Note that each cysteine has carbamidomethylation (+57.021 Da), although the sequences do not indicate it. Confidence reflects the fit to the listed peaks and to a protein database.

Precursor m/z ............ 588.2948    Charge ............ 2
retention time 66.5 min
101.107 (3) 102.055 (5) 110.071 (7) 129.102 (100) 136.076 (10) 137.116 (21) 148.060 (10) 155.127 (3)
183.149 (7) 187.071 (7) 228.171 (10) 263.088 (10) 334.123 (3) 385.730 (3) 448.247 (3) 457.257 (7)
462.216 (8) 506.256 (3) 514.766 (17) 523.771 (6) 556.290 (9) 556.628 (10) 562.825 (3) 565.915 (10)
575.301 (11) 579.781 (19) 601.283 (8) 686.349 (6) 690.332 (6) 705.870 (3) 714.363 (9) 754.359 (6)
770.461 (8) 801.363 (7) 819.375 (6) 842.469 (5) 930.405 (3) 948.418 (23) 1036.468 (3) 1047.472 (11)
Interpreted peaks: a1 at 101.107; immonium E at 102.055; y1 at 148.060; int AD at 187.071; b2 at 228.171; y2 at 263.088; y3 at 334.123; b8-H2O²⁺ at 448.247; b8²⁺ at 457.257; y4 at 462.216; b9-NH3²⁺ at 506.256; b9²⁺ at 514.766; y5 at 575.301; precursor-NH3²⁺ at 579.781; b5 at 601.283; y6 at 690.332; b6 at 714.363; y7-H2O at 801.363; y7 at 819.375; b7 at 842.469; y8-H2O at 930.405; y8 at 948.418; y9 at 1047.472
Top candidate: KVEEDLKADE (confident, 99%)
Formula: C49H82N12O21
Precursor mass error: +2.8 ppm
Precursor neutral mass: 1174.575 Da
Order not shown by the fragments: none

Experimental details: Origin (species): Homo sapiens. Recorded for this sample: material: breast tumour tissue (FFPE) spiked with super-SILAC mix. Note that fragmentation was by HCD.